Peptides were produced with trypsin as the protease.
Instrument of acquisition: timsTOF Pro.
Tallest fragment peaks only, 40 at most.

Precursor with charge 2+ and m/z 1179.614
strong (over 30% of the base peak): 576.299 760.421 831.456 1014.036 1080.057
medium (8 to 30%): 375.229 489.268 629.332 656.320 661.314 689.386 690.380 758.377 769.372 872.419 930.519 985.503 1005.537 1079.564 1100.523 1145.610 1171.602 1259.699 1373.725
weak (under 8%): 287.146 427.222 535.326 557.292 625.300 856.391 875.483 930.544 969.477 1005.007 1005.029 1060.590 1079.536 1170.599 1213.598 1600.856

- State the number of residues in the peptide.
  A total of 22 residues.

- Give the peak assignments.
  m/z 375.229: y3 +DLK
m/z 489.268: y4 +N
m/z 576.299: y5 +S
m/z 689.386: y6 +I
m/z 760.421: y7 +A
m/z 831.456: y8 +A
m/z 930.519: y9 +V
m/z 1145.610: y11 +SQ
m/z 1373.725: y13 +DL
m/z 1600.856: y15 +NL
m/z 1014.036: y19^2
m/z 1079.564: y20^2 +M
m/z 629.332: b6
m/z 758.377: b7 +E
m/z 872.419: b8 +N
m/z 985.503: b9 +L
m/z 1100.523: b10 +D
m/z 1213.598: b11 +L
m/z 1005.029: y19-H2O^2
m/z 1005.537: y19-NH3^2
m/z 1170.599: prec-H2O^2
m/z 427.222: internal-PSLE

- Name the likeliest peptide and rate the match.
  SLMPSLENLDLSQVAAISNDLK
Assignment confidence: near certain, 99%
Runners-up: n/a

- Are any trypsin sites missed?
  It has none.

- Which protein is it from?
  Neurofilament light polypeptide (NEFL, P07196), residues 63 to 84.

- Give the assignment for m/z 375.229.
  m/z 375.229 = y3; the last 3 residues (DLK), charge 1+.

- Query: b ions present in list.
  b6, b7, b8, b9, b10 and b11.